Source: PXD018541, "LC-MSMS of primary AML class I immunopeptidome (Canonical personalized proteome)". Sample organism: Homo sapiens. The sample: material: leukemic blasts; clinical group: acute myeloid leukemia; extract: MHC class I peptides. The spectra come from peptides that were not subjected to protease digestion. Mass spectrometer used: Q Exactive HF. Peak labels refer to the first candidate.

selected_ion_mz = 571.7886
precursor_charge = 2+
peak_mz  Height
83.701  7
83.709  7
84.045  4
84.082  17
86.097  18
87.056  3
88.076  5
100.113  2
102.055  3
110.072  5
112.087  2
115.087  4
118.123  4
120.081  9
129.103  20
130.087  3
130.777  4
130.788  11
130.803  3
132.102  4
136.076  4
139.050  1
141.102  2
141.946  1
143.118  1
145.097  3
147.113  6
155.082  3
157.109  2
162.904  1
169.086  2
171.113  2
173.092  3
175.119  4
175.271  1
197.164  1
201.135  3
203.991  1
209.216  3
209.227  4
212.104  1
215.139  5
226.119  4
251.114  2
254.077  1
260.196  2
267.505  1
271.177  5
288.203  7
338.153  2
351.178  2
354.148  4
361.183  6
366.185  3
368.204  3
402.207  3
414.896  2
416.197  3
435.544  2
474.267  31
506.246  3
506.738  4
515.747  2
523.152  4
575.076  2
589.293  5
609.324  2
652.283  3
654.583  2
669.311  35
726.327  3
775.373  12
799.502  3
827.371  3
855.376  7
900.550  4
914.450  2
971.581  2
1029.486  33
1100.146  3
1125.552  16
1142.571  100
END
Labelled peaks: 132.102 (y(1)); 288.203 (y(2)); 474.267 (y(4)); 589.293 (y(5)); 775.373 (y(6)); 212.104 (b(2)); 368.204 (b(3)); 669.311 (b(5)); 726.327 (b(6)); 855.376 (b(7)); 506.246 (b(8)^2+); 271.177 (y(2)-NH3); 914.450 (y(7)-NH3); 351.178 (b(3)-NH3); 652.283 (b(5)-NH3); 87.056 (a(1)); 1142.571 (parent); 84.045 (imm. E-H2O); 86.097 (imm. L/I); 102.055 (imm. E); 112.087 (imm. R-NH3)
Candidate peptides:
1) NPRWDGERL (firm, 99%)
Mods: none
Elemental formula: C49H75N17O15
Calculated monoisotopic mass: 1141.5629 Da
Precursor error: -0.2 ppm
Share of listed intensity explained: 48%
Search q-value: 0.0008
Order not shown by the fragments: N1-P2